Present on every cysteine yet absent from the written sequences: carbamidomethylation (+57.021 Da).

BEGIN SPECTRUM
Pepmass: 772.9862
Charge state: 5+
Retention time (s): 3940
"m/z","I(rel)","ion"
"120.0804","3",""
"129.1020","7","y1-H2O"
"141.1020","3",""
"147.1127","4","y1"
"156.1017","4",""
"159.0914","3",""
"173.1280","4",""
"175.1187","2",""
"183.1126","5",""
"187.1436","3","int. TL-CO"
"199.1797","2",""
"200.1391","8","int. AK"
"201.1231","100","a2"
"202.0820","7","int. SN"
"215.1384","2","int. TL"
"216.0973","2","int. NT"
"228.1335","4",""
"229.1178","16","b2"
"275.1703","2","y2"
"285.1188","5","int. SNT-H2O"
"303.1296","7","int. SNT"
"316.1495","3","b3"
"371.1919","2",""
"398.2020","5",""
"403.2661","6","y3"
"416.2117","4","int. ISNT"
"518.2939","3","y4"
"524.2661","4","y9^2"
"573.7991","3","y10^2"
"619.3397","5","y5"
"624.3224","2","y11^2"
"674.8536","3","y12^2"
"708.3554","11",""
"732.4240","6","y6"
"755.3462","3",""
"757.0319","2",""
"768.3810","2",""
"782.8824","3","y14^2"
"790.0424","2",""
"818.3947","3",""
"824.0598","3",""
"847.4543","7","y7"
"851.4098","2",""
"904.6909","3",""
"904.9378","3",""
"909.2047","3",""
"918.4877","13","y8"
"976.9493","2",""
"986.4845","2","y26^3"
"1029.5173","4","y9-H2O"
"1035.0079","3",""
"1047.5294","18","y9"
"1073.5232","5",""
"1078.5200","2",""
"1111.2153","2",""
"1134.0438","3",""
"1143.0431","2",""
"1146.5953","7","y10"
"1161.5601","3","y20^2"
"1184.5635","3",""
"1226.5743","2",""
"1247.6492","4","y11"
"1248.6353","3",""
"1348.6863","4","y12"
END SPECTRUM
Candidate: DISNTLIM(ox)LADKHAKEIEEESETTVEADLTDKQK (confident, 99%)
Formula: C162H270N42O64S
Theoretical neutral mass: 3859.8885 Da
Bonds covered: 17 of 33
Protein's organism: Homo sapiens
Measured neutral mass: 3859.895 Da
Order not shown by the fragments: D1-I2, N4-M8, L9-A14, K15-E20, S21-E22

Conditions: Species sampled: Homo sapiens. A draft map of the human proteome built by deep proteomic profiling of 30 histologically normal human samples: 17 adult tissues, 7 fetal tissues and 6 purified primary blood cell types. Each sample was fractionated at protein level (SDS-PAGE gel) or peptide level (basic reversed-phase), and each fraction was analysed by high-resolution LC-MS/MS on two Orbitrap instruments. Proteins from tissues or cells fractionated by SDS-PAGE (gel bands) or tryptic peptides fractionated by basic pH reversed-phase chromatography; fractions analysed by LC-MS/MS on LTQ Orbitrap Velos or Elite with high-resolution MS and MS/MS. Cleavage enzyme: trypsin. Fragmented using HCD.